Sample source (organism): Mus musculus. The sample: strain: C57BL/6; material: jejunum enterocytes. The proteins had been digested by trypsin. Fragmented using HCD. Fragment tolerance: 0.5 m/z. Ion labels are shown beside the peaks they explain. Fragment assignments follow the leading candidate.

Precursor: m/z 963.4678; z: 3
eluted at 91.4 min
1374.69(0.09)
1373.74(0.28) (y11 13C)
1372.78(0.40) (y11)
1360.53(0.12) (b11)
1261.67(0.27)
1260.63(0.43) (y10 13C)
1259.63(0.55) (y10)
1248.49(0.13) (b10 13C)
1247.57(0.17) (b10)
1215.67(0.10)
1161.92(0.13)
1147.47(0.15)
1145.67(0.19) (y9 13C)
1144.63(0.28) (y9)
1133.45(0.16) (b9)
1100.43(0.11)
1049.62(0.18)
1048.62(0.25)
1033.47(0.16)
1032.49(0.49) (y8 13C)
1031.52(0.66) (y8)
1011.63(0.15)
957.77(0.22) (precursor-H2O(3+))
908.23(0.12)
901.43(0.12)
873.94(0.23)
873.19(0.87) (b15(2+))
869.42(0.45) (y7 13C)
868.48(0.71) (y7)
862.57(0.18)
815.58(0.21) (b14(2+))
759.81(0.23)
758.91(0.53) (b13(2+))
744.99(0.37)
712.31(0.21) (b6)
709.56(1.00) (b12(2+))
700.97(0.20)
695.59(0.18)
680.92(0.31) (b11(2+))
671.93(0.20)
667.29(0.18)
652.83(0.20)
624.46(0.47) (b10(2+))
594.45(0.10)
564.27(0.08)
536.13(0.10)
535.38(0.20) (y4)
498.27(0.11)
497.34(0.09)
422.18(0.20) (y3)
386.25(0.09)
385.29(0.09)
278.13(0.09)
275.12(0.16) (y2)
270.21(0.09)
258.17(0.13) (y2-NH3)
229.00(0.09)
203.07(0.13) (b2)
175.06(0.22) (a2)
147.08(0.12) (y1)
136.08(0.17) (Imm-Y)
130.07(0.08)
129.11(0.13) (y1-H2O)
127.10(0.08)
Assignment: AMEKDHEEYNIGVLDIYGFEIFQK (confident, 99%)
PTMs: none
Theoretical neutral mass: 2887.3738 Da
Precursor mass error: +2.7 ppm
Explained intensity: 68%
Source protein: Unconventional myosin-Ie (Myo1e, E9Q634)
Location: 374-397
Neutral mass: 2887.382 Da
Residues the ladder does not order: A1-M2, E3-H6, E7-Y9, G18-E20